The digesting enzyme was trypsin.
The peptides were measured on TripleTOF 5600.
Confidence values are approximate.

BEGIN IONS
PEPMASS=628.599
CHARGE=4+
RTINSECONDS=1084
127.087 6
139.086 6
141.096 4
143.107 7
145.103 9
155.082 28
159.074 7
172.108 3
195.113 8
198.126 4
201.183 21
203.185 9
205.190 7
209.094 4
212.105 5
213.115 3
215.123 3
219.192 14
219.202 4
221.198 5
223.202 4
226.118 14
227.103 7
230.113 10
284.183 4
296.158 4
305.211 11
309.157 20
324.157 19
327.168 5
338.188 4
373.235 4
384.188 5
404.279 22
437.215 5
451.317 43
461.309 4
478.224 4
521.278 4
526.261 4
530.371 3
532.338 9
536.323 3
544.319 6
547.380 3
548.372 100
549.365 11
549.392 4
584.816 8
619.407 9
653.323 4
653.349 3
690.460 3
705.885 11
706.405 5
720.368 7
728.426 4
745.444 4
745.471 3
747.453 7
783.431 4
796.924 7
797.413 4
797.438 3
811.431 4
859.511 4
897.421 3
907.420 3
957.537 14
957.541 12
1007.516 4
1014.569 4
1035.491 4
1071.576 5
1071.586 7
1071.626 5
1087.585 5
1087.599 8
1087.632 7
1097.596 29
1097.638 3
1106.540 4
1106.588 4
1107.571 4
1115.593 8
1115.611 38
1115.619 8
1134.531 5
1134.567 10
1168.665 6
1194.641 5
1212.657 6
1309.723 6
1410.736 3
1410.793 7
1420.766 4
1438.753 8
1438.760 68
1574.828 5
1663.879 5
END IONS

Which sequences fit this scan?
- [iTRAQ8plex]-VQGRPDGTPPEPGATGAAPK[iTRAQ8plex] (0.99)

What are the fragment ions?
y1 (451.317); y2 (548.372); y3 (619.407); y5 (747.453); b1 (404.279); b2 (532.338); b4 (745.471); b4²⁺ (373.235); b6 (957.541); b7 (1014.569); b8 (1115.611); b9 (1212.657); b10 (1309.723); b11 (1438.760); b13²⁺ (796.924); b14 (1663.879); b4-NH3 (728.426); b8-H2O (1097.596); b9-H2O (1194.641); b11-H2O (1420.766); b13-H2O (1574.828); internal PG-CO (127.087); internal PG (155.082); internal PP (195.113); internal PE-H2O (209.094); internal GAT-H2O (212.105); internal PGA (226.118); internal PE (227.103); internal GAT (230.113); internal PPE (324.157); internal PGAT (327.168); internal PGATG (384.188); tag ion (305.211)

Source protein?
Pro-interleukin-16 (IL16, A0ABI7ZVL7), residues 909 to 928.

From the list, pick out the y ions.
y1, y2, y3 and y5.